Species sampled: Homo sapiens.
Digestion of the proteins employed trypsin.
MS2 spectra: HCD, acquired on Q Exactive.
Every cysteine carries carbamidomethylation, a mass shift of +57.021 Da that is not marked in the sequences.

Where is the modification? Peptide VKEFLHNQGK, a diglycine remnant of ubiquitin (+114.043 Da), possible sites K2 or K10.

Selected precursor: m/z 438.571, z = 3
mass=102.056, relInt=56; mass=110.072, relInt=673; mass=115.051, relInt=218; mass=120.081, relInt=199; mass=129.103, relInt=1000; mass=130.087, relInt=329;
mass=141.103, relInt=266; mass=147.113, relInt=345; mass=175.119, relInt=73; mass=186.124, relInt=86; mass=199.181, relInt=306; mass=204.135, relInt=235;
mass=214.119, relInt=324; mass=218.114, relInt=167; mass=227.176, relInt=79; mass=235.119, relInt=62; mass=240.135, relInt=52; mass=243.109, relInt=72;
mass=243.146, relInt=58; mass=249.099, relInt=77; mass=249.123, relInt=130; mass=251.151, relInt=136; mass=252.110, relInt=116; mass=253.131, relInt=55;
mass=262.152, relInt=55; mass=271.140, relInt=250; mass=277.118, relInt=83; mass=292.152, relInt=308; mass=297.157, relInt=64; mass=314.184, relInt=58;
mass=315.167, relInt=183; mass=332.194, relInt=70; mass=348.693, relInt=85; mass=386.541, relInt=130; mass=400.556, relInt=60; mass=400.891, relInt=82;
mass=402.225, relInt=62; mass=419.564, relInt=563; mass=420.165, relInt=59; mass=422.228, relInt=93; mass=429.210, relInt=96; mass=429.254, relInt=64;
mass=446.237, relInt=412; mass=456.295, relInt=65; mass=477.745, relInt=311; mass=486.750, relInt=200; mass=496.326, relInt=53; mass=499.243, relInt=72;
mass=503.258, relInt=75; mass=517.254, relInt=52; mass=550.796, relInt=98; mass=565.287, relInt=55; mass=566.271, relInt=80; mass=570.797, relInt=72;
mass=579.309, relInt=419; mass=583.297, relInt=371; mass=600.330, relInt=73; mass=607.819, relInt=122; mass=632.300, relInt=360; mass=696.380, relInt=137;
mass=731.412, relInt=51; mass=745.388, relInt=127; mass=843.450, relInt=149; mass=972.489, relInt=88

Modified at K2: VK[+114.0429]EFLHNQGK. K2 accounts for y1 at 147.113, y5++ at 292.152 and y5 at 583.297, which K10 cannot do.

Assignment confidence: 99%
Fragment annotation: [(102.056, "imm E"), (110.072, "imm H"), (120.081, "imm F"), (129.103, "y1-H2O"), (130.087, "y1-NH3"), (147.113, "y1"), (186.124, "y2-H2O"), (204.135, "y2"), (243.109, "internal NQ"), (249.123, "internal EF-CO"), (251.151, "internal LH"), (252.110, "internal HN"), (277.118, "internal EF"), (292.152, "y5++"), (314.184, "y3-H2O"), (315.167, "y3-NH3"), (332.194, "y3"), (348.693, "y6++"), (422.228, "y7++"), (429.210, "y4-NH3"), (446.237, "y4"), (477.745, "y8-H2O++"), (486.750, "y8++"), (566.271, "y5-NH3"), (583.297, "y5"), (607.819, "y9++"), (696.380, "y6"), (731.412, "b5"), (843.450, "y7"), (972.489, "y8")]